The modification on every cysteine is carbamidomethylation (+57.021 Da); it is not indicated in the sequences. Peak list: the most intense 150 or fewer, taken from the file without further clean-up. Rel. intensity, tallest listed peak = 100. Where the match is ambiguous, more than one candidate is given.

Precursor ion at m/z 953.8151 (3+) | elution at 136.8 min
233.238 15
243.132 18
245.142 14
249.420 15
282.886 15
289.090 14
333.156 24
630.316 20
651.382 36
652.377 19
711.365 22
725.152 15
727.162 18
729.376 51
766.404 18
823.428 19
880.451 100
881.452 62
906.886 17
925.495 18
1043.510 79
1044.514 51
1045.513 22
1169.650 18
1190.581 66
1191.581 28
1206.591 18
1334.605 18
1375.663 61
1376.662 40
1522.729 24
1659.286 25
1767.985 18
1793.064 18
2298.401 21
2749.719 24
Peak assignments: 651.382 (y5); 766.404 (y6 +D); 823.428 (y7 +G); 880.451 (y8 +G); 1043.510 (y9 +Y); 1190.581 (y10 +F); 1375.663 (y12 +GQ); 1522.729 (y13 +F); 243.132 (b2 +IE); 630.316 (b6); 729.376 (b7 +V); 925.495 (b9 +PV); 711.365 (b7-H2O); 1206.591 (b12-H2O); 333.156 (internal-FGQ); 881.452 (y8 M+1); 1044.514 (y9 M+1); 1045.513 (y9 M+2); 1191.581 (y10 M+1); 1376.662 (y12 M+1)
Interpretation: IEGSDKVPVDPSLFGQFYGGDSYIIR (probable, 90%)
PTMs: none | Formula: C131H195N31O41 | Calculated mass: 2858.4127 Da | Explained intensity: 73% | Backbone bonds with an ion: 12 of 25 | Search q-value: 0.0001 | Residues the ladder does not order: I1-E2, G3-K6, P8-V9, D10-L13, G15-Q16, S22-R26

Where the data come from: Organism(s): Sparus aurata. Sample details: material: skin mucus; treatment: hypoxia. Digestion protease: trypsin. The mass spectrometer was Q Exactive.